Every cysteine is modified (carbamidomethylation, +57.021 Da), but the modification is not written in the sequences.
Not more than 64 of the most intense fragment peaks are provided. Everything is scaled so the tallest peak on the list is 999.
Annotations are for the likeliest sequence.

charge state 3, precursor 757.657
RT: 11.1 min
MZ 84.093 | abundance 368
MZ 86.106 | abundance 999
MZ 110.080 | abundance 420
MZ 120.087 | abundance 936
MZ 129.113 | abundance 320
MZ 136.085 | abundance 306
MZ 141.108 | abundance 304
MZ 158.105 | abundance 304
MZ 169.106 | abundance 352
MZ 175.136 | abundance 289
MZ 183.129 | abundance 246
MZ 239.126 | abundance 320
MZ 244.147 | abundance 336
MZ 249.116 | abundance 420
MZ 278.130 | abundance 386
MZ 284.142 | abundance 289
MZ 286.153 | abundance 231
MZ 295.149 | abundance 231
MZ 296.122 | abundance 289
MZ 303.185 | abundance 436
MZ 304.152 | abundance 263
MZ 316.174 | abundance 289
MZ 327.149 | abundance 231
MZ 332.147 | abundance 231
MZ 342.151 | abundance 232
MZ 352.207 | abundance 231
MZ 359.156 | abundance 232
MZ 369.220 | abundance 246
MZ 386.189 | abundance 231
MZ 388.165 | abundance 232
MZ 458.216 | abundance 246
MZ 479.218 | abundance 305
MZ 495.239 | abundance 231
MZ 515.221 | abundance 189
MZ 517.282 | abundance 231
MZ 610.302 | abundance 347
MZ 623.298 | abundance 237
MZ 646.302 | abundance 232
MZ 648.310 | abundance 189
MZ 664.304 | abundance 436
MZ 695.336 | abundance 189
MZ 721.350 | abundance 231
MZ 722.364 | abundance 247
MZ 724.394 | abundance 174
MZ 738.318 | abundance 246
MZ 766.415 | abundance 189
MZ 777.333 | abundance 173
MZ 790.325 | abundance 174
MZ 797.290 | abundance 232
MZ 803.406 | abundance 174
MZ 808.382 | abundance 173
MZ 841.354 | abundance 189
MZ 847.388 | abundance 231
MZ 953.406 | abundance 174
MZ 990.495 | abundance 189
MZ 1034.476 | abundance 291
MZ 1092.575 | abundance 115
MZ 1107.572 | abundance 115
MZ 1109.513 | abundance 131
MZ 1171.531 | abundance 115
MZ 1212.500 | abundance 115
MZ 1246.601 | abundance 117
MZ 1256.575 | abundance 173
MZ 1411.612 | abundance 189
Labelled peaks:
imm R	129.113
y4	517.282
y6	721.350
b6	797.290
y7	808.382
y10	1109.513
y11	1256.575
Best candidate: M[+15.9949]QENYDAFFTEASGFLNDR - 0.90
Chemical formula: C99H139N25O35S; Theoretical neutral mass: 2269.9586 Da; Matched intensity: 9%; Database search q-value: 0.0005; Observed mass: 2269.949 Da

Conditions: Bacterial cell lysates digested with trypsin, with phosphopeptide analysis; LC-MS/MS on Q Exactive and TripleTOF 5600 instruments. Experimental condition: organism: Helicobacter pylori. Proteins were cut into peptides with trypsin.